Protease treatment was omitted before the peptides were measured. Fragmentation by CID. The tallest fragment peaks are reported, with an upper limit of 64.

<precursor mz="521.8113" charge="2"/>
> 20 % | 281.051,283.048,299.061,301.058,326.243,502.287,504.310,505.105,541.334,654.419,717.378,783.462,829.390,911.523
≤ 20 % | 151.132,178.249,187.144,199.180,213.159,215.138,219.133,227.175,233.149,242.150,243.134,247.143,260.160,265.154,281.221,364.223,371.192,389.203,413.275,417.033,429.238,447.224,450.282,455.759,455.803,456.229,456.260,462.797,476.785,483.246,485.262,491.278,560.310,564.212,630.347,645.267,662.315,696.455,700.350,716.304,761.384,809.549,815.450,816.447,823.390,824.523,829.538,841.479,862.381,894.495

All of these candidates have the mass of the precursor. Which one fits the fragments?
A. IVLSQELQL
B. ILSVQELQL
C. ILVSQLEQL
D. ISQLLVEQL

ILVSQLEQL, choice C. How many b and y ions match? 10 for A, 9 for B, 13 for C and 5 for D.

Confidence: 99%
Marked peaks:
| m/z | ion |
|---|---|
| 260.16 | y2 |
| 389.20 | y3 |
| 502.29 | y4 |
| 630.35 | y5 |
| 717.38 | y6 |
| 816.45 | y7 |
| 227.18 | b2 |
| 326.24 | b3 |
| 413.28 | b4 |
| 541.33 | b5 |
| 654.42 | b6 |
| 783.46 | b7 |
| 911.52 | b8 |
| 242.15 | y2-H2O |
| 243.13 | y2-NH3 |
| 371.19 | y3-H2O |
| 485.26 | y4-NH3 |
| 700.35 | y6-NH3 |
| 894.50 | b8-NH3 |
| 199.18 | a2 |